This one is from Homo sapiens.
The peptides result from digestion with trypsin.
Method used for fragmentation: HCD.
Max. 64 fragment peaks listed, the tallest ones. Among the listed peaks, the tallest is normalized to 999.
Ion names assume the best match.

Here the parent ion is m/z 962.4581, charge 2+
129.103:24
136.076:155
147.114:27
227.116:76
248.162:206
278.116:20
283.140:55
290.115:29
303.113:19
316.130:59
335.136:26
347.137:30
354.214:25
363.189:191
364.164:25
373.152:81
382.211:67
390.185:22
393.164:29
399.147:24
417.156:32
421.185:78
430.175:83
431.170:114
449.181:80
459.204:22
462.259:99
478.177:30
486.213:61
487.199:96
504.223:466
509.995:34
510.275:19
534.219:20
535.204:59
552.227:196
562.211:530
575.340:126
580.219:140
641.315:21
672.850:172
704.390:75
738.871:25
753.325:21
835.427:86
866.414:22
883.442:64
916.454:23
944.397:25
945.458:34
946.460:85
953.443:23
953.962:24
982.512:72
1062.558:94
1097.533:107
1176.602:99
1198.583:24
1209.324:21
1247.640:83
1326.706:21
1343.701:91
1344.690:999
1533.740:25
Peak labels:
m/z 1344.69: y12
m/z 562.21: b7-H2O
m/z 248.16: y2
m/z 552.23: a7
m/z 363.19: y3
m/z 672.85: y12++
m/z 136.08: imm. Y
m/z 580.22: b7
m/z 575.34: y5
m/z 431.17: b6-H2O
m/z 462.26: y4
m/z 1176.60: y10
m/z 1062.56: y9
m/z 835.43: y7
m/z 946.46: y8-NH3
m/z 1247.64: y11
m/z 449.18: b6
m/z 421.19: a6
m/z 704.39: y6
m/z 382.21: internal-PANV
m/z 283.14: internal-PAN
m/z 147.11: y1
m/z 335.14: b4
m/z 944.40: b11-NH3
m/z 129.10: y1-H2O
m/z 953.44: precursor-H2O++
m/z 641.32: internal-PANVQM
m/z 278.12: b3
m/z 303.11: internal-GGGM
Leading candidate: GGYGGGMPANVQMQ[Deamidated]LVDTK
How sure: confident
Elemental formula: C81H130N22O28S2; Precursor mass error: +7.8 ppm; Bonds covered: 14 of 18; Species: Homo sapiens; Measured neutral mass: 1922.902 Da